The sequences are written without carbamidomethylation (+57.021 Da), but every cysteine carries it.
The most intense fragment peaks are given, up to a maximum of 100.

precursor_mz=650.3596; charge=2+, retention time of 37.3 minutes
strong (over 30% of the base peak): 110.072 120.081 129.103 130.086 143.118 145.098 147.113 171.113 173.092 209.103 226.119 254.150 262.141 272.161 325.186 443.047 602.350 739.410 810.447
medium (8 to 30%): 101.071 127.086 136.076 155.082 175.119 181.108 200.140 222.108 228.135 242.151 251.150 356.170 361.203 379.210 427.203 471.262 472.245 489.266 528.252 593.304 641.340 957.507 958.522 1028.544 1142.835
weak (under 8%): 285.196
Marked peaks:
ion	m/z
imm(Q)	101.07
imm(H)	110.07
imm(F)	120.08
y(1)-H2O	129.10
y(1)-NH3	130.09
a(2)	143.12
int. AT-CO	145.10
y(1)	147.11
int. AT-H2O	155.08
b(2)	171.11
int. AT	173.09
int. AH-CO	181.11
int. QV-CO	200.14
int. AH	209.10
int. QV	228.14
int. LQ	242.15
int. HL	251.15
b(3)-H2O	254.15
y(2)	262.14
b(3)	272.16
b(4)-H2O	325.19
int. FAH	356.17
y(3)	361.20
int. HLQ	379.21
y(4)-H2O	471.26
y(4)-NH3	472.25
y(4)	489.27
y(5)	602.35
y(6)	739.41
y(7)	810.45
y(8)	957.51
y(9)	1028.54
Putative IDs:
* VATAFAHLQVDK [99%]
Mods: none | Formula: C59H94N16O17 | Calculated monoisotopic mass: 1298.6983 Da | Explained intensity: 85% | Cleavages seen: 10 of 11 | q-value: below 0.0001 | From protein: Transcription elongation factor GreA (greA, A0A0B7GV08) | Residues: 515-526 | Neutral mass: 1298.705 Da

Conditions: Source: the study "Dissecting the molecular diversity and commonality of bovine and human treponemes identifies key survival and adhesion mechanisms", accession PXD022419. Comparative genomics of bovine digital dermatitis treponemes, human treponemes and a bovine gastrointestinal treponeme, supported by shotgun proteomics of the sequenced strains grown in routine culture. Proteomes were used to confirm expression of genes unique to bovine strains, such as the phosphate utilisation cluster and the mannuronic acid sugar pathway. The sample: material: cell pellet. Digested with trypsin. Note that the instrument was Q Exactive.